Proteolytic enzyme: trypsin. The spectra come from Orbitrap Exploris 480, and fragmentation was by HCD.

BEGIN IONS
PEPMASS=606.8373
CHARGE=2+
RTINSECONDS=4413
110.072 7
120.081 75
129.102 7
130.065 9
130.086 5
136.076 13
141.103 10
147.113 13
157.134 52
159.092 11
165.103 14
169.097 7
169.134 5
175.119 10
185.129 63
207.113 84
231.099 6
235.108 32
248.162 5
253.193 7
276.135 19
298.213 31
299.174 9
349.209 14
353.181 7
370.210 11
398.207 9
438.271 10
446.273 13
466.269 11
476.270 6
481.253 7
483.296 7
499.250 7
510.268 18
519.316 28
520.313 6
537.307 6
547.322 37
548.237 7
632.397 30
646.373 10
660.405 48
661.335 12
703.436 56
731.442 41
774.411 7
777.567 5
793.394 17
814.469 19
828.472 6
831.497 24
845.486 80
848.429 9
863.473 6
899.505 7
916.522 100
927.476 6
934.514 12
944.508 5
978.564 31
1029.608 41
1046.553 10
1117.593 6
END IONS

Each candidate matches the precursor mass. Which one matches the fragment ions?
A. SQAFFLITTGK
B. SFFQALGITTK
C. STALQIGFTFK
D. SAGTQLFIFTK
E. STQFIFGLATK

B, sequence SFFQALGITTK. In terms of matched b and y ions, the counts are 3 for A, 9 for B, 1 for C, 2 for D and 2 for E.

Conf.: firm
Ion assignments: 120.081 is Imm-F; 129.102 is y(1)-18; 130.086 is y(1)-17; 147.113 is y(1); 207.113 is a(2); 235.108 is b(2); 248.162 is y(2); 349.209 is y(3); 370.210 is internal-QALG; 519.316 is y(5); 632.397 is y(6); 703.436 is y(7); 814.469 is y(8)-17; 831.497 is y(8); 978.564 is y(9)